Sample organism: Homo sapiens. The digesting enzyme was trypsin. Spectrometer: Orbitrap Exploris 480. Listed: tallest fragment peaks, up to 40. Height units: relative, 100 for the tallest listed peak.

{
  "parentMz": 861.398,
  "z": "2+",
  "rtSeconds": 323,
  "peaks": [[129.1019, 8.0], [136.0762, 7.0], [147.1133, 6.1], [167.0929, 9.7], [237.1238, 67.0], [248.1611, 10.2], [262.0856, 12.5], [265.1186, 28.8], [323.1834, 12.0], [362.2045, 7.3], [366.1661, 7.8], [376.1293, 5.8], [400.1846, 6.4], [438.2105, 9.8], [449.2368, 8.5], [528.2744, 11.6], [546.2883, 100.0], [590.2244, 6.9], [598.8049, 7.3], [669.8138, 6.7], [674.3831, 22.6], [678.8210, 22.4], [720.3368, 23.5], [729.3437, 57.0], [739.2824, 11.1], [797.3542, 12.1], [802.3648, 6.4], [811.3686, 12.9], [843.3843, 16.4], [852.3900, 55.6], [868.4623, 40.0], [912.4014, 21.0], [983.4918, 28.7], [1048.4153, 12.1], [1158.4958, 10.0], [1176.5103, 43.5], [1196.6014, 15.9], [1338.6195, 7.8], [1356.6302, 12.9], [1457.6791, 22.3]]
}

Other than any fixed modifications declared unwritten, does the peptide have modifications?
Yes (carbamidomethylation on C4 and carbamidomethylation on H8).

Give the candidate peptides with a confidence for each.
TYTC[+57.0215]NVDH[+57.0215]KPSNTK, probability 0.90

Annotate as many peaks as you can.
- y1, 147.1133
- y2, 248.1611
- y3, 362.2045
- y4, 449.2368
- y5, 546.2883
- y6, 674.3831
- y7, 868.4623
- y8, 983.4918
- y10, 1196.6014
- y10(2+), 598.8049
- y11, 1356.6302
- y11(2+), 678.8210
- y12, 1457.6791
- y12(2+), 729.3437
- b2, 265.1186
- b3, 366.1661
- b8, 1048.4153
- b9, 1176.5103
- y1-18, 129.1019
- y5-18, 528.2744
- y11-18, 1338.6195
- y11-18(2+), 669.8138
- y12-18(2+), 720.3368
- y13-17(2+), 802.3648
- b9-18, 1158.4958
- a2, 237.1238
- p-18(2+), 852.3900
- int(TC[+57.0215]), 262.0856
- int(H[+57.0215]K), 323.1834
- int(TC[+57.0215]N), 376.1293
- int(PSNT), 400.1846
- int(DH[+57.0215]K), 438.2105
- Y immonium, 136.0762

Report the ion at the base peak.
The ion y5 accounts for m/z 546.2883: the last 5 residues (PSNTK), charge 1+.

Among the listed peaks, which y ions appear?
y1, y2, y3, y4, y5, y6, y7, y8, y10, y11 and y12.